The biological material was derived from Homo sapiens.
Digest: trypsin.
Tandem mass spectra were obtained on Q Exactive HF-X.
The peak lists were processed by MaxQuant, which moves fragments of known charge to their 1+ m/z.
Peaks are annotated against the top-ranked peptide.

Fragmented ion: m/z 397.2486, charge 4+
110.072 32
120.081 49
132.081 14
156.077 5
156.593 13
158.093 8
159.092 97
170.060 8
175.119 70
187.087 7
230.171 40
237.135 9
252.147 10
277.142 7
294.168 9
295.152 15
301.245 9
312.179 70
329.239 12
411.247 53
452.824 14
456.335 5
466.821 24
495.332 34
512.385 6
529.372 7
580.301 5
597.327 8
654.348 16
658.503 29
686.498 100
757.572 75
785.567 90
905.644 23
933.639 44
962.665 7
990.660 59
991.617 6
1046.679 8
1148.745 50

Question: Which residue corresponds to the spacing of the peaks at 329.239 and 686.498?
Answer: The interval measures 357.259 and matches lysine (K) with a TMT 6/10/11-plex tag, residue mass 357.258.

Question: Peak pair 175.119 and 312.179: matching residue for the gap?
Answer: Spacing 137.060 -> histidine (H), residue mass 137.059.

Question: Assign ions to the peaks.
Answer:
175.119: y1
312.179: y2
156.593: y2 2+
411.247: y3
597.327: y4
654.348: y5
329.239: b1
686.498: b2
785.567: b3
466.821: b4 2+
495.332: b5 2+
158.093: y1-NH3
294.168: y2-H2O
295.152: y2-NH3
580.301: y4-NH3
301.245: a1
658.503: a2
757.572: a3
237.135: int. VH
110.072: imm H
120.081: imm F
159.092: imm W
230.171: tag ion

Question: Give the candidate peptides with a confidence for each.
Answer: (+229.16)-VK(+229.16)VFGWVHR
Reliability: 99%

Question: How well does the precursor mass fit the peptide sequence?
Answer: The calculated value is m/z 397.2487, and the resulting error is -0.3 ppm.